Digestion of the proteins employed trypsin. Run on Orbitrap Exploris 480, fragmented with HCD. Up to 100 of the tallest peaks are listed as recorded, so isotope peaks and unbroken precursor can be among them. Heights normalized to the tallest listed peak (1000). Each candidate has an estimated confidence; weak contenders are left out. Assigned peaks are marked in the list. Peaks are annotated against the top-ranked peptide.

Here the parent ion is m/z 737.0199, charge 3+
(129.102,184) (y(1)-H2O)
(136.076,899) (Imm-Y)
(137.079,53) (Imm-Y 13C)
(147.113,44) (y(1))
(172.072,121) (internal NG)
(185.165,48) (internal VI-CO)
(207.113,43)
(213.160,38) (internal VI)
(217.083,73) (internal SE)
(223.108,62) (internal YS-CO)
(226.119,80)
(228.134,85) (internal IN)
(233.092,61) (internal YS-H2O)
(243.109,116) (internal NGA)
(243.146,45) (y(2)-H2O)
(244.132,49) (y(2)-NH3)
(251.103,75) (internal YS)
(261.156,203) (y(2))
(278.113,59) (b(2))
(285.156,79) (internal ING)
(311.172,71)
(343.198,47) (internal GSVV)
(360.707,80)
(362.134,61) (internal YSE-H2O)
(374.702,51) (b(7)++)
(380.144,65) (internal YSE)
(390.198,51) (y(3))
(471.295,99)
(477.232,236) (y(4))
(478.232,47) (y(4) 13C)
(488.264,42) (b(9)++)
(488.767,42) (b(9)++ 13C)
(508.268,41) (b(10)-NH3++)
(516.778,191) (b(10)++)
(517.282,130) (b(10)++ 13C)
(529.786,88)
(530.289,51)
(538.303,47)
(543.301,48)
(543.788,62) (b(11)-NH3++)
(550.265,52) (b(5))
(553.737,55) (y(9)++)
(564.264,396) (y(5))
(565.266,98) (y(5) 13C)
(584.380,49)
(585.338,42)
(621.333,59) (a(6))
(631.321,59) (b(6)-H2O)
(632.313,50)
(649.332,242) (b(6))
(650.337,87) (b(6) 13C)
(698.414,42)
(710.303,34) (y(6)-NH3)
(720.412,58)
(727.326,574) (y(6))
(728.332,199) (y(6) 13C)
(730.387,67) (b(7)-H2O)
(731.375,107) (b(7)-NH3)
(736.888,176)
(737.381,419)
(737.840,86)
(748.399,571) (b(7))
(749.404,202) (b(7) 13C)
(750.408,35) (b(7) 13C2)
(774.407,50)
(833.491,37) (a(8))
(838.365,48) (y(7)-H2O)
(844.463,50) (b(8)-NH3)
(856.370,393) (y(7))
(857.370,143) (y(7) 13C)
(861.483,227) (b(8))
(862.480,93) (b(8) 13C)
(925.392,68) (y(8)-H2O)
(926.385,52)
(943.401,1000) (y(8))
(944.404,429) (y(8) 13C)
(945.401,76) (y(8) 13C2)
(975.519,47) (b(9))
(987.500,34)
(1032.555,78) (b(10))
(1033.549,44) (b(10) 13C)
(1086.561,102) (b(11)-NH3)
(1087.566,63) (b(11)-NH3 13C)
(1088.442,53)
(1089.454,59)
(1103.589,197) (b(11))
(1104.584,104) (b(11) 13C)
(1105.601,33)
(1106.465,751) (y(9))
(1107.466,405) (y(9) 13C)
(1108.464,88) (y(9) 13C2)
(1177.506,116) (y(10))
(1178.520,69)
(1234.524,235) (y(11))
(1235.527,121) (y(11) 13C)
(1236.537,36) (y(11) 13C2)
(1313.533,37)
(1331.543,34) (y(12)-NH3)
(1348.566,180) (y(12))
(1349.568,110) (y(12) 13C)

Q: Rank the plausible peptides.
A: YNKGSVVINGAYSEYSSENK (confidence 0.99)

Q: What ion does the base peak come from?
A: m/z 943.401 corresponds to y(8), i.e. the last 8 residues (SEYSSENK), charge 1+.

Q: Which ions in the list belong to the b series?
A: b2, b5, b6, b7, b8, b9, b10 and b11.

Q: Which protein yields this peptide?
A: TonB-dependent receptor plug (Celly_0153, F0RGG3, Cellulophaga lytica), residues 292 to 311.